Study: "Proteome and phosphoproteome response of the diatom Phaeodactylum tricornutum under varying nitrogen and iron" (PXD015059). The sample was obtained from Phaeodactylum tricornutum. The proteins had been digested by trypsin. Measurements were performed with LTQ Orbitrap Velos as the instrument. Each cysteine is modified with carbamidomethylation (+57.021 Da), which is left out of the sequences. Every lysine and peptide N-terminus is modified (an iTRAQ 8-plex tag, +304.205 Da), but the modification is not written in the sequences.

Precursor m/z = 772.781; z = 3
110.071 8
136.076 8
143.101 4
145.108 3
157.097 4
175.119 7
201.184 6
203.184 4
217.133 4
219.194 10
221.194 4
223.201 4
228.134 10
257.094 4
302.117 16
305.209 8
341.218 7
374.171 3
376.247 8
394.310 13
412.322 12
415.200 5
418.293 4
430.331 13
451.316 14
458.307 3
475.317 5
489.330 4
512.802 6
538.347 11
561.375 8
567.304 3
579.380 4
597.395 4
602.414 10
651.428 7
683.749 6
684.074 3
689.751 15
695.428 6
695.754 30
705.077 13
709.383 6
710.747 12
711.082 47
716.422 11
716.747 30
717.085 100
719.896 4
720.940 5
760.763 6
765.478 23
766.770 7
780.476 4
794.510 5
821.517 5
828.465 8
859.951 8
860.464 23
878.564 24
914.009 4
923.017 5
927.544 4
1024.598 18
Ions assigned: 136.076 is Imm-Y, 302.117 is int(PGM[+15.9949]), 305.209 is cleaved tag, 374.171 is int(PFE), 376.247 is b1, 415.200 is int(IPGM[+15.9949]), 451.316 is y1, 489.330 is b2, 512.802 is y6(2+), 538.347 is y2, 602.414 is b3, 651.428 is y3, 719.896 is y10(2+), 765.478 is b4, 766.770 is prec-H2O(3+), 780.476 is y4, 878.564 is b5, 927.544 is y5, 1024.598 is y6
Shortlist: {"ALLYIPGM[+15.9949]LPFELSK": 0.99}
Share of listed intensity explained: 27%
Bond coverage: 11 of 14
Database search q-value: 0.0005
Protein: Heat shock protein Hsp90 (HSP90, B7GEF7)
Residues: 354-368
Organism: Phaeodactylum tricornutum
Observed mass: 2315.321 Da
Residues whose order the peaks leave open: P6-L9